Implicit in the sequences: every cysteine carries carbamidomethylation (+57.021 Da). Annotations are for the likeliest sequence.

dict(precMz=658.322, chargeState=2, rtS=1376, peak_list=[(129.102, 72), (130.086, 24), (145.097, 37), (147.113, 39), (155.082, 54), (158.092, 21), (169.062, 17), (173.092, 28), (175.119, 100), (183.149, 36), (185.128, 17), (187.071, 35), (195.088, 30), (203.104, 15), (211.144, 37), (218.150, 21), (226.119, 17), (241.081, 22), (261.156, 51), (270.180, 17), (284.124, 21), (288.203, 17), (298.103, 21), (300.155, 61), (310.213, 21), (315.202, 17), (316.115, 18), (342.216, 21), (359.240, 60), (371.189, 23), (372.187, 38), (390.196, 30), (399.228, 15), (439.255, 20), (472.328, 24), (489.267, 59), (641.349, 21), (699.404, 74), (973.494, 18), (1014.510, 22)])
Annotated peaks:
y1 +K	147.11
y2 +N	261.16
y3 +E	390.20
y4 +V	489.27
y6 +PI	699.40
y9 +GEE	1014.51
b2 +AT	173.09
y1-H2O	129.10
y1-NH3	130.09
y3-H2O	372.19
b2-H2O	155.08
b3-H2O	284.12
a2	145.10
internal-EGE-H2O	298.10
internal-PIV	310.21
internal-EGE	316.12
internal-EPIV	439.26
Top hit: ATEGEEPIVENK
ID confidence: very strong
Also possible: none
Explained intensity: 49%; Organism: Proteus mirabilis; Neutral mass: 1314.629 Da; Residues whose order the peaks leave open: A1-T2, G4-E6, P7-I8

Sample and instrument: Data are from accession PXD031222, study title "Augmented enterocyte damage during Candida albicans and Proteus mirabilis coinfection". The study's record names Candida albicans and Proteus mirabilis HI4320. Recorded for this sample: strain: HI4320; medium: KBM cell culture medium; treatment: none (unconditioned medium); time: 5 h. Cleavage enzyme: trypsin. What were the spectra measured on? Q Exactive HF.